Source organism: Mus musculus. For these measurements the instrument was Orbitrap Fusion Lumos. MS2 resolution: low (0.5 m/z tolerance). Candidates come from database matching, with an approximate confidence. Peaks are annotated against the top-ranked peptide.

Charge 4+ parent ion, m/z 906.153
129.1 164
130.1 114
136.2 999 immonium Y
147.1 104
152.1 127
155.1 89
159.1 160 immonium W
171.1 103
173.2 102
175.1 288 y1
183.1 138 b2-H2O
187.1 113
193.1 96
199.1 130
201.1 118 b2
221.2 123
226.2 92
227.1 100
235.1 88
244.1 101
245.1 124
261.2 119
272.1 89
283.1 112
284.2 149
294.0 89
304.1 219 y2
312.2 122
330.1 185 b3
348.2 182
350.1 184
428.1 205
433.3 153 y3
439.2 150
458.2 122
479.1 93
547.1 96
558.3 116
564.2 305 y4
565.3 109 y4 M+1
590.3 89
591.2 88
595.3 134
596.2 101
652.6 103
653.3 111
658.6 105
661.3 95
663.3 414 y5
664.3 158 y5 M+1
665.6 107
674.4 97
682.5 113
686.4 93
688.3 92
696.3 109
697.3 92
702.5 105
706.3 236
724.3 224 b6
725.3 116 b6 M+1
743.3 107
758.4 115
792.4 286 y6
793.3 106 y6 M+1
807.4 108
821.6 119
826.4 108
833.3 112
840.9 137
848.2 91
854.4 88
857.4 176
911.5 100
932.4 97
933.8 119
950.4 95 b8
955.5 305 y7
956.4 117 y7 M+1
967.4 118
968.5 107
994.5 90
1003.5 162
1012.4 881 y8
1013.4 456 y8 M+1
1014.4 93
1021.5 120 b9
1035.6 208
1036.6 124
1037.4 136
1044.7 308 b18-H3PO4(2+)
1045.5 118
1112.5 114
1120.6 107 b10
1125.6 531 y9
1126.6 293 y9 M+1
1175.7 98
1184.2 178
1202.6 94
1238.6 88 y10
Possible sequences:
1. EAEEQHPEAVNWEDRPST[Phospho]PTILGYEVMEER	low, 55%
2. EAEEQHPEAVNWEDRPS[Phospho]TPTILGYEVMEER	very low, 25%
3. EAEEQHPEAVNWEDRPSTPT[Phospho]ILGYEVMEER	very low, 20%
Protein: Sorting nexin-16 (Snx16, Q8C080)
Species: Mus musculus
Neutral mass: 3620.583 Da